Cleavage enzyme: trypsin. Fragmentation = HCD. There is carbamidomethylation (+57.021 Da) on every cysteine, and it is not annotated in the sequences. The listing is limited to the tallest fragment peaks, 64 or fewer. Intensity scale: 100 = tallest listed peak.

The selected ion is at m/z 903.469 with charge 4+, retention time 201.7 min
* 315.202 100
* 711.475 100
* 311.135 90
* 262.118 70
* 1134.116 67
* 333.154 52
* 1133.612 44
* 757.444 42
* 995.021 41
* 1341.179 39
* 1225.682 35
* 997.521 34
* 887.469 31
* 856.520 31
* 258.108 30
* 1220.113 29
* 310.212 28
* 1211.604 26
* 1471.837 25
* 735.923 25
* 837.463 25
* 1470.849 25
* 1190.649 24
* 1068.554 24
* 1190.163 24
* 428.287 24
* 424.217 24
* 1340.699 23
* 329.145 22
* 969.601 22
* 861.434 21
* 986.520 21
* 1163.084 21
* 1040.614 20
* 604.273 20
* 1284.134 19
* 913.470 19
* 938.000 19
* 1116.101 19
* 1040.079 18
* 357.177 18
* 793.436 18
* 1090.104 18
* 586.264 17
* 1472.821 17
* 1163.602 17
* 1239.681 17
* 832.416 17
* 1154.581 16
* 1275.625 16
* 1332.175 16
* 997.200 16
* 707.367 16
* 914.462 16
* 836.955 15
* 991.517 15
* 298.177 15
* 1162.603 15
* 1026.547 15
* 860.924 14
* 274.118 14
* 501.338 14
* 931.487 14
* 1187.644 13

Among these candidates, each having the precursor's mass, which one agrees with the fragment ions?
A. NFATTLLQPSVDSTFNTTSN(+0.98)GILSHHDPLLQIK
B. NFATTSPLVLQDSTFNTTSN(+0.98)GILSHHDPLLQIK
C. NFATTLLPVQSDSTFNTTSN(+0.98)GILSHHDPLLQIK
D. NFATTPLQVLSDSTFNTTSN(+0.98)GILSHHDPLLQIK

B fits best. b and y ions matched: 16 for A, 19 for B, 15 for C and 16 for D.

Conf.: 99%
Labelled peaks: b2 = 262.118, SPL internal = 298.177, PLV internal = 310.212, b3 = 333.154, LQD internal = 357.177, y4 = 501.338, b6-H2O = 604.273, y6 = 711.475, y13++ = 735.923, y14++ = 793.436, b8 = 832.416, y15++ = 836.955, y15++ iso1 = 837.463, y16++ = 887.469, b9-H2O = 913.470, b9-NH3 = 914.462, b9 = 931.487, y17++ = 938.000, y18++ = 995.021, y27+++ = 997.200, b10-H2O = 1026.547, y19++ = 1068.554, y21++ = 1162.603, y10 = 1187.644, y22-NH3++ = 1211.604, y22++ = 1220.113, y23-NH3++ = 1275.625, y23++ = 1284.134, y24-NH3++ = 1332.175, y13 = 1470.849
Likely co-fragmented peptide: EQALSTLQLEHTSTQALVSELLPAK [z=3] - b2 = 258.108, y3 = 315.202, b3 = 329.145, y4 = 428.287, y7 = 757.444, y9 = 969.601